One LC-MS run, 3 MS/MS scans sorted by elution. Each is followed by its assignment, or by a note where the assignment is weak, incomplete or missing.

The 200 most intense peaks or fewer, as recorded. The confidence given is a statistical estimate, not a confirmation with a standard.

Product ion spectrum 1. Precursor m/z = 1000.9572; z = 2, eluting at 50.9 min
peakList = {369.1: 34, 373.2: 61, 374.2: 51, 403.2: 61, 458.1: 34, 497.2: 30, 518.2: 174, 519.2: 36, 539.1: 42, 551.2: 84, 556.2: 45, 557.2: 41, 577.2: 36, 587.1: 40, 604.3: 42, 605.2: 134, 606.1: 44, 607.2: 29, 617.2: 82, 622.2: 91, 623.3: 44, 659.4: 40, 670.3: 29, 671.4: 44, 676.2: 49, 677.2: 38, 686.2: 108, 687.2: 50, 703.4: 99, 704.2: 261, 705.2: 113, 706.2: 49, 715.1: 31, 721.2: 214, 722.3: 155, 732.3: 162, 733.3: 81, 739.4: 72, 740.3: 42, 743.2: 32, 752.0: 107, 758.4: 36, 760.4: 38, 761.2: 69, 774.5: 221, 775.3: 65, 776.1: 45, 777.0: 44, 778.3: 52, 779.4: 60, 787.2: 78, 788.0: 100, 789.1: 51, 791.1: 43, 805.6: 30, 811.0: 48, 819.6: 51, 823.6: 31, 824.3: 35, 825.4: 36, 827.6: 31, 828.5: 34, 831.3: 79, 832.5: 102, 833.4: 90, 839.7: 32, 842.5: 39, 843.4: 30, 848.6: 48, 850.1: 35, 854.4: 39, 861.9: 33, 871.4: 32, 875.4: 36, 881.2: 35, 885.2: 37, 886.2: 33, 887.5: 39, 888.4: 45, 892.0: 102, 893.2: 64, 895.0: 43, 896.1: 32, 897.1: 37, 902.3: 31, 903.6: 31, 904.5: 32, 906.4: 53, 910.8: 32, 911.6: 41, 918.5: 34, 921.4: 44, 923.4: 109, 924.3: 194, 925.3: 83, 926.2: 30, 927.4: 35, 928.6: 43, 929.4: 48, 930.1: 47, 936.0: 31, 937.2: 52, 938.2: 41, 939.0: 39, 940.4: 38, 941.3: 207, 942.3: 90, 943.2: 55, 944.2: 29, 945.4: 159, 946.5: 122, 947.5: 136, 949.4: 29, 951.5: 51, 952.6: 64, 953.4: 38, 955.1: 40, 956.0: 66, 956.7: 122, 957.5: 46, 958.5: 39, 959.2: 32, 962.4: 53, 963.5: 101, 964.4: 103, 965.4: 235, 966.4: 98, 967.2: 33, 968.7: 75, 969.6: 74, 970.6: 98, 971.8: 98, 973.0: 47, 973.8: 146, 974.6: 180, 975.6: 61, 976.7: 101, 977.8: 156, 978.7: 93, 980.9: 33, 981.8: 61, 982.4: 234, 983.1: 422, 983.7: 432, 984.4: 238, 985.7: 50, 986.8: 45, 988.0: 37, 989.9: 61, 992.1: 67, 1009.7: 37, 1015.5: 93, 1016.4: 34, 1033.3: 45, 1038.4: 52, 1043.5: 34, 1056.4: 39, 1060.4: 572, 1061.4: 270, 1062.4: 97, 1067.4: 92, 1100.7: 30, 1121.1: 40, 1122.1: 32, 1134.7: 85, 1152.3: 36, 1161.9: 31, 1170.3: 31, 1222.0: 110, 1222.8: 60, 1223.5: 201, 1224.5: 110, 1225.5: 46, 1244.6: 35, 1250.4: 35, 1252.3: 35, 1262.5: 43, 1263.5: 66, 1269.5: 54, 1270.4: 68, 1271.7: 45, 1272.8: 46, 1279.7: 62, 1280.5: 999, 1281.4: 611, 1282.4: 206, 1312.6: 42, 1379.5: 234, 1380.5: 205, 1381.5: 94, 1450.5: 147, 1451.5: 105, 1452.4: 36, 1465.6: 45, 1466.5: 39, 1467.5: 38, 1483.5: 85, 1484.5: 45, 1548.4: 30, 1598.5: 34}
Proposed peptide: AFSNMAVGYNN(+0.98)VDVDAANK
Assignment confidence: 70%
Other possibilities: AFSNMAVGYN(+0.98)NVDVDAANK, 25%
Annotated peaks (best match): 518.2 y5, 519.2 y5 isotope, 551.2 b5, 605.2 b6-NH3, 606.1 b6-NH3 isotope, 617.2 y6, 622.2 b6, 623.3 b6 isotope, 704.2 b7-NH3, 705.2 b7-NH3 isotope, 721.2 b7, 732.3 y7, 733.3 y7 isotope, 761.2 b8-NH3, 778.3 b8, 831.3 y8, 892.0 y17 2+, 923.4 b9-H2O, 924.3 b9-NH3, 925.3 b9-NH3 isotope, 929.4 y9-NH3, 941.3 b9, 942.3 b9 isotope, 965.4 y18 2+, 1038.4 b10-NH3, 1060.4 y10, 1061.4 y10 isotope, 1170.3 b11, 1223.5 y11, 1224.5 y11 isotope, 1262.5 y12-H2O, 1263.5 y12-NH3, 1269.5 b12, 1280.5 y12, 1281.4 y12 isotope, 1379.5 y13, 1380.5 y13 isotope, 1450.5 y14, 1451.5 y14 isotope, 1465.6 b14-H2O, 1483.5 b14, 1484.5 b14 isotope, 1598.5 b15

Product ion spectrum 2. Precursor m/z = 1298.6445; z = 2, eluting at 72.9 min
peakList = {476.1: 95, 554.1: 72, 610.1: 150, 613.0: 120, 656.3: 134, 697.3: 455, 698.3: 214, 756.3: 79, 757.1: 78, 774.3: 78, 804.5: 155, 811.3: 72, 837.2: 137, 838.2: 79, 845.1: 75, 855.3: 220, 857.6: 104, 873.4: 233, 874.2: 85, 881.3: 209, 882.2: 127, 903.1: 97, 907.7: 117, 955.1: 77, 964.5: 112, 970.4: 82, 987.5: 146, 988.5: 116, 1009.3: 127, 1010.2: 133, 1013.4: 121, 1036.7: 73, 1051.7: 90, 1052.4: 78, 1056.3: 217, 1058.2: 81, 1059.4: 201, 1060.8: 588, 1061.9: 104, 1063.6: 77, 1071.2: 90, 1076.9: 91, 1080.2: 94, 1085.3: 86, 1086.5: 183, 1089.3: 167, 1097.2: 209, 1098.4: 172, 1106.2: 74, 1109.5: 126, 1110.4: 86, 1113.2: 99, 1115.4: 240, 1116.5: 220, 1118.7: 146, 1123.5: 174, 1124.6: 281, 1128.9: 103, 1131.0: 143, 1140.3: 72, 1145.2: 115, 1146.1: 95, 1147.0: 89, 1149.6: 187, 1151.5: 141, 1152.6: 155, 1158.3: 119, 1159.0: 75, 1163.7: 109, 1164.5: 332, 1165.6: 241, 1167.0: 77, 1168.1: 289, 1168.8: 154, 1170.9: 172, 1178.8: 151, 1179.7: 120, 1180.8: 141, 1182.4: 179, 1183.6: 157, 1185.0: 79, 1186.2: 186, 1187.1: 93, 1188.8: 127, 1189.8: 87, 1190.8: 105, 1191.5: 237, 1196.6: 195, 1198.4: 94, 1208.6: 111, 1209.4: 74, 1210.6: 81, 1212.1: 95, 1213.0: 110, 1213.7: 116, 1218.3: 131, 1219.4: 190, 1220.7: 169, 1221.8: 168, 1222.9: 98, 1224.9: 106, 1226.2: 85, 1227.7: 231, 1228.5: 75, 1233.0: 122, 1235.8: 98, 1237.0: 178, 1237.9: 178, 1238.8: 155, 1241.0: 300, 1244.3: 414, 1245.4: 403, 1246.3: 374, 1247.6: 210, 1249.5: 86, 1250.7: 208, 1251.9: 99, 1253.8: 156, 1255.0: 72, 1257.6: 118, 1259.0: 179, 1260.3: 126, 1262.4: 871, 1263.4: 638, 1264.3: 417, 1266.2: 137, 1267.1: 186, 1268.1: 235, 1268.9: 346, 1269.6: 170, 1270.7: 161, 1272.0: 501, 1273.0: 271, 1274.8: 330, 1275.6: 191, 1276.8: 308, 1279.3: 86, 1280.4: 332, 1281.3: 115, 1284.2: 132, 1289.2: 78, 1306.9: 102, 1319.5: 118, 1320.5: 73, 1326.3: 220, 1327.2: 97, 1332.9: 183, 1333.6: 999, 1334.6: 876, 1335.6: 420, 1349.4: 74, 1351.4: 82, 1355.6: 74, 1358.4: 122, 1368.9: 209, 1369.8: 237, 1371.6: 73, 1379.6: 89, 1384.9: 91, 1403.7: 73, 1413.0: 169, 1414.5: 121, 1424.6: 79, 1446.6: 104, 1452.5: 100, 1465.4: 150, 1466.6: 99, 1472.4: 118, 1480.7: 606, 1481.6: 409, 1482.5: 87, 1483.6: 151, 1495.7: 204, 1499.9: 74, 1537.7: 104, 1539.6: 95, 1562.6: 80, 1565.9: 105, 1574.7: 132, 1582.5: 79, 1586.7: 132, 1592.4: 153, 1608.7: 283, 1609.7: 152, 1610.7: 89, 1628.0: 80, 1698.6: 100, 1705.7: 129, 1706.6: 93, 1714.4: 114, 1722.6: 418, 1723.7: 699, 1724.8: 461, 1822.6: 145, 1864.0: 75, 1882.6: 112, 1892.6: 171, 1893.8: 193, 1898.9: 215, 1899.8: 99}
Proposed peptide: MTGADGGLAVNQFPLNQAISSYGVGK isolated at M+1
Assignment confidence: 60%
Other possibilities: MTGADGGLAVNQFPLNQ(+0.98)AISSYGVGK, 15%; MTGADGGLAVNQFPLN(+0.98)QAISSYGVGK, 5%; none of these, 20%
Annotated peaks (best match): 476.1 b5, 610.1 y6, 697.3 y7, 698.3 y7 isotope, 756.3 b9-H2O, 774.3 b9, 845.1 a10, 855.3 b10-H2O, 873.4 b10, 874.2 b10 isotope, 881.3 y9, 882.2 y9 isotope, 970.4 b11-NH3, 987.5 b11, 988.5 b11 isotope, 1009.3 y10, 1060.8 y21 2+, 1115.4 b12, 1123.5 y11, 1262.4 b13, 1263.4 b13 isotope, 1289.2 parent-H2O 2+, 1333.6 y13, 1334.6 y13 isotope, 1480.7 y14, 1481.6 y14 isotope, 1586.7 b16, 1608.7 y15, 1609.7 y15 isotope, 1722.6 y16, 1898.9 b19, 1899.8 b19 isotope

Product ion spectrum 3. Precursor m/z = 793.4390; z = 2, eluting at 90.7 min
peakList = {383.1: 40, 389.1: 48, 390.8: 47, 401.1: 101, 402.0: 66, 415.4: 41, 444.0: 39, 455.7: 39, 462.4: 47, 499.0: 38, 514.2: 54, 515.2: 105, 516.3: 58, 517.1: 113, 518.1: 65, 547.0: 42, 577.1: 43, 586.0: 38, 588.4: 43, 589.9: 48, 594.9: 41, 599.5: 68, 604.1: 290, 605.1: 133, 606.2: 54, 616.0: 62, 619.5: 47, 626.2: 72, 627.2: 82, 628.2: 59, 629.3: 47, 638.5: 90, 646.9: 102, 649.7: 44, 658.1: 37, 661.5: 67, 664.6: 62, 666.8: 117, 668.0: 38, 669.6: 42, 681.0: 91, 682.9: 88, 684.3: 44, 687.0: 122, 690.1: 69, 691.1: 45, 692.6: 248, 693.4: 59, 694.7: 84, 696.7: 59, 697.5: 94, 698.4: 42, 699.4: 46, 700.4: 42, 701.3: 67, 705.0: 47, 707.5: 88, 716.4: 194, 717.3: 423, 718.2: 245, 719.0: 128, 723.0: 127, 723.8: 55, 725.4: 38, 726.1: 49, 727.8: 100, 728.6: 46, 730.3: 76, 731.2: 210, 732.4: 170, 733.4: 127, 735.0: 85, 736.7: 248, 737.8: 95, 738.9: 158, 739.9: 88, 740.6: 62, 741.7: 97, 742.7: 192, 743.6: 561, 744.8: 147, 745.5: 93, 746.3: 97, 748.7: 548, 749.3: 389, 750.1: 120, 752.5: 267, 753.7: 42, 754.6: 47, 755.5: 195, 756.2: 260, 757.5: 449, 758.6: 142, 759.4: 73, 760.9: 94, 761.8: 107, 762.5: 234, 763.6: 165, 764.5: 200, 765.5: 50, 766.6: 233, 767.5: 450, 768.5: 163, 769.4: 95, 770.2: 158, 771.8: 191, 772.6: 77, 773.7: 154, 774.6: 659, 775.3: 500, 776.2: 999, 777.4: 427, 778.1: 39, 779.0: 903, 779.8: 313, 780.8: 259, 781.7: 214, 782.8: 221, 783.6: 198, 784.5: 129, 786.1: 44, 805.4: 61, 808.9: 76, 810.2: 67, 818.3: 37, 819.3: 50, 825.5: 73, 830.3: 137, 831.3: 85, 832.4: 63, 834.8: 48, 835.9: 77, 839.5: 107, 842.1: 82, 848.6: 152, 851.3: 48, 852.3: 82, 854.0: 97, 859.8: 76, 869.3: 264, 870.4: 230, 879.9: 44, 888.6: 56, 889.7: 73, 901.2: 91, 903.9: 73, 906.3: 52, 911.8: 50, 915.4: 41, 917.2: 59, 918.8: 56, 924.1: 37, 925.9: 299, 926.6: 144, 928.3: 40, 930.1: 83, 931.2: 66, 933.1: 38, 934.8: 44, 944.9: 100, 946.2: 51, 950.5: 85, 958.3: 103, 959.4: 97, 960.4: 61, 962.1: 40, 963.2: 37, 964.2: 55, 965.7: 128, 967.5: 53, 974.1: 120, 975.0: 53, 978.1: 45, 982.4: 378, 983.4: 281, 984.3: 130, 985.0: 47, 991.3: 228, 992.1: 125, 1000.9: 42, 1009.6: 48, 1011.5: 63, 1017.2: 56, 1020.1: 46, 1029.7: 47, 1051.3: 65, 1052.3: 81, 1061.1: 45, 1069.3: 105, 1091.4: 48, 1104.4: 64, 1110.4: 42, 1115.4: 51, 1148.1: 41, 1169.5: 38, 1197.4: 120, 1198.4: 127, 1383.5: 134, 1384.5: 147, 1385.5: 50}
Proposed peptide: ITGEILEIISGAN(+0.98)ALA
Assignment confidence: 70%
Other possibilities: none of these, 30%
Annotated peaks: 383.1 b4-H2O, 389.1 y4, 401.1 b4, 514.2 b5, 517.1 y6, 604.1 y7, 605.1 y7 isotope, 627.2 b6, 717.3 y8, 718.2 y8 isotope, 756.2 b7, 830.3 y9, 831.3 y9 isotope, 869.3 b8, 959.4 y10, 960.4 y10 isotope, 982.4 b9, 983.4 b9 isotope, 1383.5 b14

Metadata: Proteolysis: trypsin. The technique used to fragment the peptides was CID. Fragment tolerance: 0.5 m/z.